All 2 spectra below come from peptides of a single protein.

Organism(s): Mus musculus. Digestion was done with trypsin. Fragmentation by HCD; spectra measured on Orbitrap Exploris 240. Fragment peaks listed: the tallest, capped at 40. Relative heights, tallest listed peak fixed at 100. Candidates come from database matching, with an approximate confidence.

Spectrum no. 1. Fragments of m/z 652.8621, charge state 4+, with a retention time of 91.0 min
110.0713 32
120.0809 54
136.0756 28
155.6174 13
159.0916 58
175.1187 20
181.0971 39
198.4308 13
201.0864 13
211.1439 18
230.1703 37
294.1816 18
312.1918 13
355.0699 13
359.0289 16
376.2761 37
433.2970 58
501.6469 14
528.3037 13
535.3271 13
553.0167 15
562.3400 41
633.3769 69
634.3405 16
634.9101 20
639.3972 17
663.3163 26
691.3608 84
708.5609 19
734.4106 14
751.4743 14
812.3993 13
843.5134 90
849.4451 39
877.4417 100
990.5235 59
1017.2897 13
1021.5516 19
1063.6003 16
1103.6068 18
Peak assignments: b5 877.4417 | y6 843.5134 | b4 691.3608 | y4 633.3769 | b6 990.5235 | y2 433.2970 | Imm-W 159.0916 | Imm-F 120.0809 | y3 562.3400 | a5 849.4451 | y1 376.2761 | tag ion 230.1703 | Imm-Y 136.0756 | int(PTLMGY) 663.3163 | int(IP) 211.1439 | b7 1103.6068 | int(IPT-H2O) 294.1816 | b3 634.3405 | y8 1063.6003 | int(AE) 201.0864 | int(IPT) 312.1918
Putative peptide: [+229.1629]-QEFGWIIPTLMGYPLAEGK[+229.1629] [confident, 99%]

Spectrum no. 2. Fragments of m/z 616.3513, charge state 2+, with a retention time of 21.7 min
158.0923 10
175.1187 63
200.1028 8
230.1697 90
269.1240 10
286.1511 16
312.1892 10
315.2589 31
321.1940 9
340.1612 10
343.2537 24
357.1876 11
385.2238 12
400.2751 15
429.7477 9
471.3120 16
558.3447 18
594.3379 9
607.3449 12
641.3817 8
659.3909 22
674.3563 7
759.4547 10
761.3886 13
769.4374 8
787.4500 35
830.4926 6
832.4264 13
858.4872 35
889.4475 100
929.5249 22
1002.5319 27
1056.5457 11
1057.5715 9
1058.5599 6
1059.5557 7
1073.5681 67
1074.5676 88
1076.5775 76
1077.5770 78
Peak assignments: y9 889.4475 | tag ion 230.1697 | y1 175.1187 | b7 858.4872 | b6 787.4500 | a1 315.2589 | b1 343.2537 | b8 929.5249 | b5 659.3909 | b4 558.3447 | b3 471.3120 | y2-NH3 286.1511 | b2 400.2751 | y7 761.3886 | y8 832.4264 | p-H2O²⁺ 607.3449 | y3-NH3 357.1876 | y1-NH3 158.0923 | a6 759.4547 | int(QA) 200.1028 | b5-H2O 641.3817 | b6-H2O 769.4374 | y6 674.3563 | a7 830.4926
Putative peptide: [+229.1629]-IGASTQAAQR [confident, 99%]

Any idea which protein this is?
Carboxylesterase 1D (Ces1d, Q8VCT4).

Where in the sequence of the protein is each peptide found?
QEFGWIIPTLMGYPLAEGK (352-370), IGASTQAAQR (527-536).

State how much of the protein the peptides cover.
5% of the sequence (29 out of 565 residues).